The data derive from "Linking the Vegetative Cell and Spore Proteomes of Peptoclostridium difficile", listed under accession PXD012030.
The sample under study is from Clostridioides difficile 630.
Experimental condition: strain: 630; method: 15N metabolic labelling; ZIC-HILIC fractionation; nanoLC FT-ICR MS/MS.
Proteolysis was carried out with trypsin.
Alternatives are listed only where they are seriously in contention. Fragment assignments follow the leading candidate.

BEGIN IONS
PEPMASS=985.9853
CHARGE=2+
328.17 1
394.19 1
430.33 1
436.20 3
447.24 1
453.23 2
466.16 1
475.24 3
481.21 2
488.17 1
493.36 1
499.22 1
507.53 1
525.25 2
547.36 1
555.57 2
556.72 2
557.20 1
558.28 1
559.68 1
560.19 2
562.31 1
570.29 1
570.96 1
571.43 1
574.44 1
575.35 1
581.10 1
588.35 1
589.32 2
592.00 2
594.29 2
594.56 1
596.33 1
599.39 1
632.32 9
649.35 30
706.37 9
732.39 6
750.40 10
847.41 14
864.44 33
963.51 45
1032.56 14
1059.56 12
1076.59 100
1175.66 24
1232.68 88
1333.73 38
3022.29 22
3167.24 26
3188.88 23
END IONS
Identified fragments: y3 (453.23), y5 (649.35), y6 (750.40), y7 (864.44), y8 (963.51), y9 (1076.59), y10 (1175.66), y11 (1232.68), y12 (1333.73), y3-NH3 (436.20), y5-NH3 (632.32), y6-H2O (732.39), y7-NH3 (847.41), y9-NH3 (1059.56), internal PVM (328.17), internal PVMF (475.24)
Interpretation: TYDSGNTGVLVNTPVMFR
P(correct): 99%
Mods: none | Monoisotopic mass: 1969.9568 Da | Mass error: -0.4 ppm | Share of listed intensity explained: 75% | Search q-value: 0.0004 | Neutral mass: 1969.956 Da